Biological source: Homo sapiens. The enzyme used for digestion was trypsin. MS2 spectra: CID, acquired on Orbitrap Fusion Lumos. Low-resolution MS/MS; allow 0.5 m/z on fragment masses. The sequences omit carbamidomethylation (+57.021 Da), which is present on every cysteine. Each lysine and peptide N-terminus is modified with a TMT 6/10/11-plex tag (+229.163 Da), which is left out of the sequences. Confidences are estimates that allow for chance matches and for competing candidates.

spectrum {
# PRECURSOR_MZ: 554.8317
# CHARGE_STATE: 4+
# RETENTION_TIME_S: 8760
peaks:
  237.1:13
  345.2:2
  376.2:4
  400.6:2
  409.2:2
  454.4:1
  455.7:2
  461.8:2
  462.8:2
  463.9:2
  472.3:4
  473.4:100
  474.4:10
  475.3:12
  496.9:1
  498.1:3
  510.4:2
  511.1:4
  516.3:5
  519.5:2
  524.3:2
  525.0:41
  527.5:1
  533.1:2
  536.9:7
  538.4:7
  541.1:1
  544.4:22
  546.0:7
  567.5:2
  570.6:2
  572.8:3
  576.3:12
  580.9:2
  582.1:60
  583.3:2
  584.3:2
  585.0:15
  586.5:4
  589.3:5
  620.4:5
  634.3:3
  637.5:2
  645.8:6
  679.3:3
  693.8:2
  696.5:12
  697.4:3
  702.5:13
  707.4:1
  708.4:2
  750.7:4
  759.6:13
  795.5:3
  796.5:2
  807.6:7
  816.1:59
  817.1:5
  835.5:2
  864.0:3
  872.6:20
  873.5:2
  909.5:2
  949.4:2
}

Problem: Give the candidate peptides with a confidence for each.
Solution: VGSFSQNVELLNLLPK [99%]

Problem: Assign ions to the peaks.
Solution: 237.1 = y2 2+ or b3 2+ | 376.2 = y1 | 463.9 = y6 2+ | 473.4 = y2 or b3 | 475.3 = b7 2+ | 525.0 = b8 2+ | 576.3 = y8-H2O 2+ or y8-NH3 2+ | 585.0 = y8 2+ | 586.5 = y3 | 589.3 = b9 2+ | 620.4 = b4 | 702.5 = b11 2+ | 759.6 = b12 2+ | 795.5 = y5-H2O | 816.1 = b13 2+ | 872.6 = y13 2+ or b14 2+

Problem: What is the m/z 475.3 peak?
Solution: Assignment for m/z 475.3: b7 2+, i.e. the first 7 residues (VGSFSQN), charge 2+.

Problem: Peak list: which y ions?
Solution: y1, y3, y6 and y8.